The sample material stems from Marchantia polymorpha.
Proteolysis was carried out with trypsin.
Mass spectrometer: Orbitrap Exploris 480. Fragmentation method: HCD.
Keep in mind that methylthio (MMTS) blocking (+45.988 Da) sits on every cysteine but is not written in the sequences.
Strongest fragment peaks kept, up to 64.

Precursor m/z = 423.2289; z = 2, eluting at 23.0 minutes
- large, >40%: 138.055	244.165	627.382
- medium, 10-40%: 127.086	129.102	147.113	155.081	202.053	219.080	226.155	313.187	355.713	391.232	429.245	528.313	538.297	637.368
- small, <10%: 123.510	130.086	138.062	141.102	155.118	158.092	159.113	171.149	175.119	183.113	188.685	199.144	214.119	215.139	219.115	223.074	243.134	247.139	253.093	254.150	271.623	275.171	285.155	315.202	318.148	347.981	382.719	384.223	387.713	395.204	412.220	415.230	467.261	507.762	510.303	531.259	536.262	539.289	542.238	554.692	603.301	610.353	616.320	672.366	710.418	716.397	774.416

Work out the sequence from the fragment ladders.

Precursor m/z 423.2289 at 2+ works out to 844.443 Da neutral mass.

From a start of water plus a proton (19.018), the y ions read from the C-terminal end:
y1 147.113: +128.095 = K
y2 244.165: +97.052 = P
y3 315.202: +71.037 = A
y4 429.245: +114.043 = N
y5 528.313: +99.068 = V
y6 627.382: +99.069 = V
y7 774.416: +147.034 = M(+15.99)
Beyond the last y ion, up to the whole peptide (MH+): 71.03 = A

b fragments, read from the N-terminus, starting with one proton (1.007):
b2 219.080: +218.073 = a mass that would fit A + M(+15.99), or M + S
b3 318.148: +99.068 = V
b5 531.259: +213.111 = a mass that would fit G + R, or N + V
Last b ion to whole peptide (MH+, less water): 296.18 = an unread stretch

We match the spectrum to AM[+15.9949]VVNAPK, calculated mass 844.448 Da.

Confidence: 99%
Matched peaks: 244.165 (y2), 627.382 (y6), 219.080 (b2), 528.313 (y5), 155.081 (b2-CH4SO), 391.232 (parent-CH4SO++), 355.713 (y7-CH4SO++), 129.102 (y1-H2O), 313.187 (internal VVN), 429.245 (y4), 226.155 (y2-H2O), 538.297 (b6-CH4SO), 147.113 (y1), 315.202 (y3), 384.223 (internal VVNA), 318.148 (b3), 467.261 (b5-CH4SO), 387.713 (y7++), 285.155 (internal VNA), 130.086 (y1-NH3), 254.150 (b3-CH4SO), 710.418 (y7-CH4SO), 412.220 (y4-NH3), 774.416 (y7), 531.259 (b5), 610.353 (y6-NH3)